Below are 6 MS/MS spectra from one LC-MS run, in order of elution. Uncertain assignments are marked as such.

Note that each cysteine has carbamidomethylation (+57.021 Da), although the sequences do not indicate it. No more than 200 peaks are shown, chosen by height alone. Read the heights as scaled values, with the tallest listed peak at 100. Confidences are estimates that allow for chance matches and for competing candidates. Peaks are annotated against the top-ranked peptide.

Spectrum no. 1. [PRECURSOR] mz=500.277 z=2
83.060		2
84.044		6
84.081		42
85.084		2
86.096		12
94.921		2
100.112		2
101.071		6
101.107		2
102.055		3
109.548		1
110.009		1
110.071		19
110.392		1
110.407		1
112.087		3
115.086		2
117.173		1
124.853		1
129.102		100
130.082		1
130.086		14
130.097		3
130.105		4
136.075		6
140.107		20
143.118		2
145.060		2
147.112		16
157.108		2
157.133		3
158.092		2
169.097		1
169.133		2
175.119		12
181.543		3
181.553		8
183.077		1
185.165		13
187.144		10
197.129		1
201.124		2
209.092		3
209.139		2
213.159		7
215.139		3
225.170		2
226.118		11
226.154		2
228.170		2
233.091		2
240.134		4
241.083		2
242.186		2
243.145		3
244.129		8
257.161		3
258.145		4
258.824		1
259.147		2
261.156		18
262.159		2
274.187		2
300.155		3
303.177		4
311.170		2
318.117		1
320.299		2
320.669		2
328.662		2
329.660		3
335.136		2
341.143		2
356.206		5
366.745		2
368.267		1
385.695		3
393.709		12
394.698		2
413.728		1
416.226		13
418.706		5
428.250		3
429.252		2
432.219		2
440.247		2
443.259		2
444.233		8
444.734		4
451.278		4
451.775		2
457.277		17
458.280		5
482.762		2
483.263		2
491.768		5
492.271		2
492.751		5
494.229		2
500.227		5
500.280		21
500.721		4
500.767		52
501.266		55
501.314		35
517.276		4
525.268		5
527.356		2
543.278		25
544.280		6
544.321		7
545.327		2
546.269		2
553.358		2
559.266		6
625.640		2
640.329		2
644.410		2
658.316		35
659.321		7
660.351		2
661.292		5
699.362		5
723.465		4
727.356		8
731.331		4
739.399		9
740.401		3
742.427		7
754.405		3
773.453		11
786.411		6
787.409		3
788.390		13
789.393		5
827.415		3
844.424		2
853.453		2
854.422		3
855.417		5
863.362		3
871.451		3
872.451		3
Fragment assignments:
  147.112 y1
  261.156 y2
  457.277 y4
  871.451 y7
  244.129 b2
  428.250 b3
  543.278 b4
  640.329 b5
  320.669 b5++
  739.399 b6
  129.102 y1-H2O
  130.086 y1-NH3
  243.145 y2-H2O
  440.247 y4-NH3
  854.422 y7-NH3
  226.118 b2-H2O
  525.268 b4-H2O
  101.107 a1
  491.768 precursor-NH3++
  500.280 precursor++
  311.170 int(PVN)
  84.081 immonium K-NH3
  85.084 immonium K-NH3 isotope
  262.159 y2 isotope
  458.280 y4 isotope
  492.271 precursor-NH3++ isotope
  544.280 b4 isotope
  740.401 b6 isotope
  872.451 y7 isotope
Potential peptides:
#1 KDK(+56.03)DPVNK (fairly confident, 85%)
Modified residues: propionylation on K3; Calculated mass: 998.5397 Da; Share of listed intensity explained: 35%; Source protein: Small ribosomal subunit protein eS25 (RPS25, P62851); Residues: 18-25

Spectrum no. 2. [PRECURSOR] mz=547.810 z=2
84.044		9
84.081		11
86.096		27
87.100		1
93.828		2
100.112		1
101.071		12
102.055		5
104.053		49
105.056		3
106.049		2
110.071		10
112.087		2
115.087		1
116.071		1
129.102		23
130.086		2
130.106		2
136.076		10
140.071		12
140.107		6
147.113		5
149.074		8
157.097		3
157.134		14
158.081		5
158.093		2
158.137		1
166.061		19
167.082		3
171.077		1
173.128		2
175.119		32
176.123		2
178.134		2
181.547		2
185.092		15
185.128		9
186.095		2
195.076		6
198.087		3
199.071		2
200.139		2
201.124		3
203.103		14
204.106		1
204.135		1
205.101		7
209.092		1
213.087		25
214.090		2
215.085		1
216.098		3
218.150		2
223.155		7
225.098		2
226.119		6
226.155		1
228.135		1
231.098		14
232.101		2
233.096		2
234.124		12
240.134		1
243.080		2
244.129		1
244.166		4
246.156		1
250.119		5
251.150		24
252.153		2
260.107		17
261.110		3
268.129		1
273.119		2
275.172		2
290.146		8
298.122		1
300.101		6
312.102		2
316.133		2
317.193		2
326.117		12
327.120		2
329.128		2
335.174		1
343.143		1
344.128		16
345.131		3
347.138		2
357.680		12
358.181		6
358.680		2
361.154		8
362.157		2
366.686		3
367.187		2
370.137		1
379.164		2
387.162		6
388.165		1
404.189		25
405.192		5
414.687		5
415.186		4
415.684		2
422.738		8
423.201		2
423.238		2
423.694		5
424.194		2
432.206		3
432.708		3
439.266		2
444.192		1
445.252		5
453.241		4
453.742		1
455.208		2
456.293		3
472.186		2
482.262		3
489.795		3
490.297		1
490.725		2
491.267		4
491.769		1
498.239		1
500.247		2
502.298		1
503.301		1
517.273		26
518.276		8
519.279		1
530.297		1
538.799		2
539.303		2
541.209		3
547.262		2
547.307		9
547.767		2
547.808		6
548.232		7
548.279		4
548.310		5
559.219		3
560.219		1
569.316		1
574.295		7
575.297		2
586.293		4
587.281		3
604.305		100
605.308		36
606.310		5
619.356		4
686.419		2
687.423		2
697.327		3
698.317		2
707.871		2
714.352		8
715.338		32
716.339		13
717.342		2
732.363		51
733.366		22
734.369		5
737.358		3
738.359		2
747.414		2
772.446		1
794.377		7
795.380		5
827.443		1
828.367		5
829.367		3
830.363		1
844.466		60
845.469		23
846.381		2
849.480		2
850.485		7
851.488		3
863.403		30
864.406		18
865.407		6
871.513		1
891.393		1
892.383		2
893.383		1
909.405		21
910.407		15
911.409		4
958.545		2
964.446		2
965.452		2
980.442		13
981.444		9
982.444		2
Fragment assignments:
  175.119 y1
  456.293 y3
  619.356 y4
  747.414 y5
  844.466 y6
  422.738 y6++
  491.267 y7++
  251.150 b2
  158.093 y1-NH3
  439.266 y3-NH3
  827.443 y6-NH3
  223.155 a2
  538.799 precursor-H2O++
  547.808 precursor++
  84.044 immonium Q-NH3
  86.096 immonium L/I
  101.071 immonium Q
  110.071 immonium H
  112.087 immonium R-NH3
  136.076 immonium Y
  87.100 immonium L/I isotope
  176.123 y1 isotope
  252.153 b2 isotope
  423.238 y6++ isotope
  491.769 y7++ isotope
  548.310 precursor++ isotope
  845.469 y6 isotope
Potential peptides:
#1 IHPQYPK(+56.03)R (fairly confident, 90%)
Modified residues: propionylation on K7; Calculated mass: 1093.6033 Da; Share of listed intensity explained: 19%; Source protein: Hexokinase HKDC1 (HKDC1, Q2TB90); Residues: 419-426

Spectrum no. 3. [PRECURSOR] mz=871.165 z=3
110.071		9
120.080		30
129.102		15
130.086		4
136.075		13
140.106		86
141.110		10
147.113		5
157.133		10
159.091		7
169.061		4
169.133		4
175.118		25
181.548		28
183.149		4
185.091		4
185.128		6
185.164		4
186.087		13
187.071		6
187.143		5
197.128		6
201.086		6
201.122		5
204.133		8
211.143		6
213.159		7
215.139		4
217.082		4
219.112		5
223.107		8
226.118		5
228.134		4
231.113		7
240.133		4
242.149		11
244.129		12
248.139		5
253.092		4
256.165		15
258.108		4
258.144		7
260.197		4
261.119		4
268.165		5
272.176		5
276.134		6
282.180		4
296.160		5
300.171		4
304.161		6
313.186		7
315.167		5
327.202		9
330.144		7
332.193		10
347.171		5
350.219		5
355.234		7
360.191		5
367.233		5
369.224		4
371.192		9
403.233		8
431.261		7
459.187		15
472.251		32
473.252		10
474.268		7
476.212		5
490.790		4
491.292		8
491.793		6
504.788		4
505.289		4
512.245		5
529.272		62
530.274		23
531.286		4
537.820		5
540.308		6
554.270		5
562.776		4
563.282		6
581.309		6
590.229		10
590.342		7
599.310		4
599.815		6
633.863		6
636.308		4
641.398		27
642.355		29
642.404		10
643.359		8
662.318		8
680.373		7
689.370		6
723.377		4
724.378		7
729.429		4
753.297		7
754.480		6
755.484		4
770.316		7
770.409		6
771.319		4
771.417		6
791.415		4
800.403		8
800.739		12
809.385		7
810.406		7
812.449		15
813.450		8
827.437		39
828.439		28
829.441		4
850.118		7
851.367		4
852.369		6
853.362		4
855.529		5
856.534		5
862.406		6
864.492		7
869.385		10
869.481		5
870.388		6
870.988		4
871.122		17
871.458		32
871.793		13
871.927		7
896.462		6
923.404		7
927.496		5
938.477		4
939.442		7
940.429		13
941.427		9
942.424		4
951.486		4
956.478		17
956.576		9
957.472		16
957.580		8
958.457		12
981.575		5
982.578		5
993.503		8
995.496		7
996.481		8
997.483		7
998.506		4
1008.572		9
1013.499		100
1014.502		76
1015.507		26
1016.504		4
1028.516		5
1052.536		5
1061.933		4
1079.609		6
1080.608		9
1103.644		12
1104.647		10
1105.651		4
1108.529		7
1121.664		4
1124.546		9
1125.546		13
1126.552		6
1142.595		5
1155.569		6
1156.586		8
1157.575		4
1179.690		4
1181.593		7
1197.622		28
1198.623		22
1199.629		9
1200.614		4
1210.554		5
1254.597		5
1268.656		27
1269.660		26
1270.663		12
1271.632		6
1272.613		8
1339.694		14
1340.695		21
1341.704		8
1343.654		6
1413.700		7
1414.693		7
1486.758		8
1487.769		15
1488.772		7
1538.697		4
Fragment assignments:
  147.113 y1
  204.133 y2
  332.193 y3
  431.261 y4
  641.398 y6
  754.480 y7
  855.529 y8
  956.576 y9
  1103.644 y10
  313.186 b2
  812.449 b6
  1008.572 b8
  504.788 b8++
  1079.609 b9
  540.308 b9++
  129.102 y1-H2O
  130.086 y1-NH3
  315.167 y3-NH3
  296.160 b2-NH3
  689.370 b12-NH3++
  869.481 b15-H2O++
  157.133 a1
  120.080 immonium F
  505.289 b8++ isotope
  642.404 y6 isotope
  755.484 y7 isotope
  813.450 b6 isotope
  856.534 y8 isotope
  957.580 y9 isotope
  1080.608 b9 isotope
  1104.647 y10 isotope
  1105.651 y10 2nd isotope
Potential peptides:
#1 K(+56.03)QEIEKPVAVSELFTTLPIVQGK via the M+1 peak (tentative, 40%)

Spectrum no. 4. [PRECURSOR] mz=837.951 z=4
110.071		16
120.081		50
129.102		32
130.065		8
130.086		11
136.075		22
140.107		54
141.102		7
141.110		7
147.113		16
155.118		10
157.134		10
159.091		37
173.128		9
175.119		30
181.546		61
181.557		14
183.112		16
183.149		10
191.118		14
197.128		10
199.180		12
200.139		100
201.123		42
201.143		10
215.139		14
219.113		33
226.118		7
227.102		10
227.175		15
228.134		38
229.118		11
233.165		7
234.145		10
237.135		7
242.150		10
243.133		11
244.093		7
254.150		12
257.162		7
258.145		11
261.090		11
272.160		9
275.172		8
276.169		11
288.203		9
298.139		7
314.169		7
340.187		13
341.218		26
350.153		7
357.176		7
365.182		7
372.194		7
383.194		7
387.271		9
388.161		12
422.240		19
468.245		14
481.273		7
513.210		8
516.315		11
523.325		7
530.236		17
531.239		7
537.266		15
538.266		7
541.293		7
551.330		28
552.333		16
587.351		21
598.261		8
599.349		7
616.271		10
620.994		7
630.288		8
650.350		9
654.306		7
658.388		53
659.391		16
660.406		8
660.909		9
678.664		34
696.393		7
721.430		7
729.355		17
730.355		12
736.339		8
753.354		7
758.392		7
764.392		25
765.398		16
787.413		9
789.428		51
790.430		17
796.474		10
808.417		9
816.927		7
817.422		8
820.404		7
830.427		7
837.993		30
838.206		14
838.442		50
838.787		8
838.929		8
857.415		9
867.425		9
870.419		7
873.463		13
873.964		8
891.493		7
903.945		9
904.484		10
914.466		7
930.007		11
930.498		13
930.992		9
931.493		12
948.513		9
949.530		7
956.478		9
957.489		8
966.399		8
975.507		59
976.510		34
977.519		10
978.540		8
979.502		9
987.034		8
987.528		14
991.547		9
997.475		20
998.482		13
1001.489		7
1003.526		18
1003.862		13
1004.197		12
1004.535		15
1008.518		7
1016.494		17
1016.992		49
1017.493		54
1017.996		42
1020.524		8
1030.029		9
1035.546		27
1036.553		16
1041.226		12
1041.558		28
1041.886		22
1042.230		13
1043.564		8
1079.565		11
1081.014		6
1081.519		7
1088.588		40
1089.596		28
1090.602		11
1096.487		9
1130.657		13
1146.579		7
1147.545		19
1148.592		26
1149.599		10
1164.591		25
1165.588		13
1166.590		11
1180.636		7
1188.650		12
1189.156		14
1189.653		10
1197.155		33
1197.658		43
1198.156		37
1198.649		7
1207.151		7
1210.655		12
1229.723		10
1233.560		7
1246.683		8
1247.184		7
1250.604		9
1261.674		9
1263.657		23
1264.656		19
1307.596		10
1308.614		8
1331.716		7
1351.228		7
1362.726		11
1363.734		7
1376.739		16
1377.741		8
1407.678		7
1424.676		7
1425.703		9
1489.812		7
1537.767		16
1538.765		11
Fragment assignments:
  147.113 y1
  275.172 y2
  422.240 y3
  537.266 y4
  650.350 y5
  764.392 y6
  948.513 y7
  1035.546 y8
  1164.591 y9
  1263.657 y10
  1376.739 y11
  1489.812 y12
  1197.155 y20++
  1246.683 y21++
  1003.526 y25+++
  1041.226 y26+++
  228.134 b2
  341.218 b3
  857.415 b7
  956.478 b8
  987.034 b17++
  1043.564 b18++
  129.102 y1-H2O
  130.086 y1-NH3
  257.162 y2-H2O
  258.145 y2-NH3
  1146.579 y9-H2O
  1188.650 y20-NH3++
  200.139 a2
  340.187 int(PEL)
  388.161 int(SYH)
  696.393 int(PELIKD)
  110.071 immonium H
  120.081 immonium F
  136.075 immonium Y
  201.143 a2 isotope
  538.266 y4 isotope
  765.398 y6 isotope
  957.489 b8 isotope
  987.528 b17++ isotope
  1003.862 y25+++ isotope
  1004.197 y25+++ 2nd isotope
  1004.535 y25+++ 3rd isotope
  1036.553 y8 isotope
  1041.558 y26+++ isotope
  1041.886 y26+++ 2nd isotope
  1165.588 y9 isotope
  1166.590 y9 2nd isotope
  1189.156 y20-NH3++ isotope
  1189.653 y20-NH3++ 2nd isotope
  1197.658 y20++ isotope
  1198.156 y20++ 2nd isotope
  1198.649 y20++ 3rd isotope
  1247.184 y21++ isotope
  1264.656 y10 isotope
  1377.741 y11 isotope
Potential peptides:
#1 NLLESYHVPELIKDAHLLVESK(+56.03)NLDFQK (fairly confident, 90%)
Modified residues: propionylation on K22; Calculated mass: 3347.7765 Da; Share of listed intensity explained: 33%; Source protein: Leucine-rich PPR motif-containing protein, mitochondrial (LRPPRC, P42704); Residues: 628-655

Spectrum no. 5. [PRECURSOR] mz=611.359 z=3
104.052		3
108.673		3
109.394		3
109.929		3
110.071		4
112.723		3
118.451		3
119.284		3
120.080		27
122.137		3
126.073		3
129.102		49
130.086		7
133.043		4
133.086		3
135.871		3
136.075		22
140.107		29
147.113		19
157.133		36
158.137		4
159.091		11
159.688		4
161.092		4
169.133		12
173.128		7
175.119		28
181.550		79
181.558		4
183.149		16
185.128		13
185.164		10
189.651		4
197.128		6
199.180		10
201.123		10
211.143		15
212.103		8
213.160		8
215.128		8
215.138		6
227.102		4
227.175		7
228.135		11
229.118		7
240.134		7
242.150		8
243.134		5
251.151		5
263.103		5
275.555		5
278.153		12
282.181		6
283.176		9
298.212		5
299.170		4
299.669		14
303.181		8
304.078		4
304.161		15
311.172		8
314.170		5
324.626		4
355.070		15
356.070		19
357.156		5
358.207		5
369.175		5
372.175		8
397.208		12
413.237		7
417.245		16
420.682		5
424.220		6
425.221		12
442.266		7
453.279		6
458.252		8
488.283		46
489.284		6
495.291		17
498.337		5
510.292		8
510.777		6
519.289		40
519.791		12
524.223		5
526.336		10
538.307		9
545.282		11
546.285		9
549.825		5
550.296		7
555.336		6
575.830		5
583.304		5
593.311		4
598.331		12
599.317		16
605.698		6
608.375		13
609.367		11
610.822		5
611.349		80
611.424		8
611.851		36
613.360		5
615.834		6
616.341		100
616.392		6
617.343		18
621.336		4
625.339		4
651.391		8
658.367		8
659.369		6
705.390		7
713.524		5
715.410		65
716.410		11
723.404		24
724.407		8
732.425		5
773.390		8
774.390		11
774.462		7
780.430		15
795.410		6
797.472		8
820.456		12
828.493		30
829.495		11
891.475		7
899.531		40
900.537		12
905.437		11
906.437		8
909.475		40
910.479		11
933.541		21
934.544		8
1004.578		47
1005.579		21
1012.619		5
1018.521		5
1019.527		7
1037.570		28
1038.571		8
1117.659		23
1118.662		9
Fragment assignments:
  175.119 y1
  304.161 y2
  417.245 y3
  488.283 y4
  616.341 y5
  715.410 y6
  358.207 y6++
  828.493 y7
  899.531 y8
  1012.619 y9
  555.336 y10++
  212.103 b3
  311.172 b4
  495.291 b5
  608.375 b6
  723.404 b7
  820.456 b8
  933.541 b9
  1004.578 b10
  1117.659 b11
  598.331 y5-H2O
  599.317 y5-NH3
  299.669 y5-H2O++
  705.390 b7-H2O
  283.176 a4
  282.181 int(PLA)
  298.212 int(LAL)
  299.170 int(VQA)
  314.170 int(AIE)
  397.208 int(DPLA)
  413.237 int(K(+56.03)ID)
  510.292 int(K(+56.03)IDP)
  489.284 y4 isotope
  617.343 y5 isotope
  716.410 y6 isotope
  724.407 b7 isotope
  829.495 y7 isotope
  900.537 y8 isotope
  934.544 b9 isotope
  1005.579 b10 isotope
  1118.662 b11 isotope
Potential peptides:
#1 GGPVK(+56.03)IDPLALVQAIER (fairly confident, 85%)
Modified residues: propionylation on K5; Calculated mass: 1831.0567 Da; Share of listed intensity explained: 39%; Source protein: E3 ubiquitin-protein ligase TRIP12 (TRIP12, Q14669); Residues: 1284-1300

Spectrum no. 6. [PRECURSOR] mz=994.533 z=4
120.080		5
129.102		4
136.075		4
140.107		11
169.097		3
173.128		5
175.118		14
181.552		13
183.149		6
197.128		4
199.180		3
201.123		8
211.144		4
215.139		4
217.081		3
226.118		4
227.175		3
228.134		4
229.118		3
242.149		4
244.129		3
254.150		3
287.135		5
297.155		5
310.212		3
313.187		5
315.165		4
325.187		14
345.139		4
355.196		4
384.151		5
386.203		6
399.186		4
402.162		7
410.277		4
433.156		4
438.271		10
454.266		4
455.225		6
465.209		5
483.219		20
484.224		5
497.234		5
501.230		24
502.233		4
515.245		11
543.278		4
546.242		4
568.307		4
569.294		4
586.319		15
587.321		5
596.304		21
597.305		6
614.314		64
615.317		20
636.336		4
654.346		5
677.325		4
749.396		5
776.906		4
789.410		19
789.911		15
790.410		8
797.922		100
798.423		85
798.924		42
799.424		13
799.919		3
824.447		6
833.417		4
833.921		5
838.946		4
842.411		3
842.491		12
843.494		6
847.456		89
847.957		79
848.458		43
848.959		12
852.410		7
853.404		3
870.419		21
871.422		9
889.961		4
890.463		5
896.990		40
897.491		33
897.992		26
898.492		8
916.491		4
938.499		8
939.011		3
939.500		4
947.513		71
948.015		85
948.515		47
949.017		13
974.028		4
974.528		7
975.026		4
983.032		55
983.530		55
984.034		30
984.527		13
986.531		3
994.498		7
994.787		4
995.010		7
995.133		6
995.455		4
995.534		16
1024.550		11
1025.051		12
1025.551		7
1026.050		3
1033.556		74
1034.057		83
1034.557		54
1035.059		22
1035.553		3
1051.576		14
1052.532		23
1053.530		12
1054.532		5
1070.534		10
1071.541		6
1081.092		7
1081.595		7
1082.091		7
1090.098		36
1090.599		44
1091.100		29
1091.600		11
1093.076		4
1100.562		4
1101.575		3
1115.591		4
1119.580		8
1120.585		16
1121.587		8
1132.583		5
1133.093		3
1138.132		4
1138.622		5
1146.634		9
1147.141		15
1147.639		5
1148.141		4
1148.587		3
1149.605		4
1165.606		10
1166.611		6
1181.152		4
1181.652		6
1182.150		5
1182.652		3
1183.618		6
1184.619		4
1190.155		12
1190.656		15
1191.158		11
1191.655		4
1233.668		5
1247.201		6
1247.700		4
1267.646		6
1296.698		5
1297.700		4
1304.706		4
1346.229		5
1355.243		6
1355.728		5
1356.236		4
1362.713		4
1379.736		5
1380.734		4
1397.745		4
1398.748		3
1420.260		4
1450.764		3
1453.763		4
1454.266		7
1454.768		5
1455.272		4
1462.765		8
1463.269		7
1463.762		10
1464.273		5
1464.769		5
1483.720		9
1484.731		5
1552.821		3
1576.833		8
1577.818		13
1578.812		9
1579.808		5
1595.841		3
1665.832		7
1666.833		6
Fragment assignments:
  175.118 y1
  842.491 y6
  749.396 y12++
  797.922 y13++
  847.456 y14++
  896.990 y15++
  947.513 y16++
  983.032 y17++
  1033.556 y18++
  1090.098 y19++
  1146.634 y20++
  1190.155 y21++
  1462.765 y26++
  244.129 b3
  315.165 b4
  386.203 b5
  501.230 b6
  614.314 b7
  824.447 b9
  938.499 b10
  1051.576 b11
  1267.646 b13
  1483.720 b15
  1576.833 y13-H2O
  1577.818 y13-NH3
  789.410 y13-NH3++
  838.946 y14-NH3++
  974.028 y17-H2O++
  1024.550 y18-H2O++
  1081.092 y19-H2O++
  1138.132 y20-NH3++
  1181.152 y21-H2O++
  1346.229 y24-NH3++
  1453.763 y26-H2O++
  1454.266 y26-NH3++
  226.118 b3-H2O
  297.155 b4-H2O
  483.219 b6-H2O
  596.304 b7-H2O
  1665.832 b17-H2O
  129.102 a2
  586.319 a7
  173.128 int(IS-CO)
  183.149 int(IP-CO)
  197.128 int(VP)
  199.180 int(LL-CO)
  201.123 int(IS)
  211.144 int(IP)
  215.139 int(LT)
  217.081 int(SE)
  227.175 int(LL)
  228.134 int(IN)
  229.118 int(DI)
  287.135 int(GSAA)
  325.187 int(PIN)
  345.139 int(SAAD)
  433.156 int(SETD)
  438.271 int(IPIN)
  654.346 int(PINISE)
  484.224 b6-H2O isotope
  502.233 b6 isotope
  587.321 a7 isotope
  597.305 b7-H2O isotope
  615.317 b7 isotope
  789.911 y13-NH3++ isotope
  790.410 y13-NH3++ 2nd isotope
  798.423 y13++ isotope
  798.924 y13++ 2nd isotope
  799.424 y13++ 3rd isotope
  843.494 y6 isotope
  847.957 y14++ isotope
  848.458 y14++ 2nd isotope
  848.959 y14++ 3rd isotope
  897.491 y15++ isotope
  897.992 y15++ 2nd isotope
  898.492 y15++ 3rd isotope
  939.500 b10 isotope
  948.015 y16++ isotope
  948.515 y16++ 2nd isotope
  949.017 y16++ 3rd isotope
  974.528 y17-H2O++ isotope
  975.026 y17-H2O++ 2nd isotope
  983.530 y17++ isotope
  984.034 y17++ 2nd isotope
  984.527 y17++ 3rd isotope
  1025.051 y18-H2O++ isotope
  1025.551 y18-H2O++ 2nd isotope
  1026.050 y18-H2O++ 3rd isotope
  1034.057 y18++ isotope
  1034.557 y18++ 2nd isotope
  1035.059 y18++ 3rd isotope
  1081.595 y19-H2O++ isotope
  1082.091 y19-H2O++ 2nd isotope
  1090.599 y19++ isotope
  1091.100 y19++ 2nd isotope
  1091.600 y19++ 3rd isotope
  1147.141 y20++ isotope
  1147.639 y20++ 2nd isotope
  1148.141 y20++ 3rd isotope
  1181.652 y21-H2O++ isotope
  1182.150 y21-H2O++ 2nd isotope
  1182.652 y21-H2O++ 3rd isotope
  1190.656 y21++ isotope
  1191.158 y21++ 2nd isotope
  1191.655 y21++ 3rd isotope
  1454.768 y26-NH3++ isotope
  1455.272 y26-NH3++ 2nd isotope
  1463.269 y26++ isotope
  1463.762 y26++ 2nd isotope
  1464.273 y26++ 3rd isotope
  1484.731 b15 isotope
  1578.812 y13-NH3 isotope
  1579.808 y13-NH3 2nd isotope
  1666.833 b17-H2O isotope
Potential peptides:
#1 VGSAADIPINISETDLSLLTATVVPPSGREEPCLLK(+56.03)R (fairly confident, 90%)
Modified residues: propionylation on K36; Calculated mass: 3974.1034 Da; Share of listed intensity explained: 80%; Source protein: Filamin-A (FLNA, P21333); Residues: 1965-2001

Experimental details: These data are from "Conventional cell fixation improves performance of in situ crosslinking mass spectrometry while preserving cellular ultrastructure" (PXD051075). Species listed for the study: Escherichia coli and Homo sapiens. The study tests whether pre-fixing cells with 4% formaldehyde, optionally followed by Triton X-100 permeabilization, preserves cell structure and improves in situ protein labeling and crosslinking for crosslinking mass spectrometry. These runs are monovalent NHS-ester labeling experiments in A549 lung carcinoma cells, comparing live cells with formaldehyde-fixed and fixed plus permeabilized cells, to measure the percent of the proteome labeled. Live, formaldehyde-fixed or fixed+permeabilized A549 cells labeled with 1 mM NHS ester for 30 min, Tris-quenched, formaldehyde reversed by boiling, SP3 cleanup, trypsin digest, C18 ZipTip; nanoLC C18 50 cm, Orbitrap Eclipse DDA stepped HCD. Experimental condition: strain: A549; material: cells; treatment: 4% formaldehyde fixation; dose: 1 mM labeling reagent; time: 30 min labeling; medium: Ham's F-12K with 10% FBS. Enzymatic digestion was performed using trypsin. Instrument used: Orbitrap Eclipse. Fragmentation used: HCD.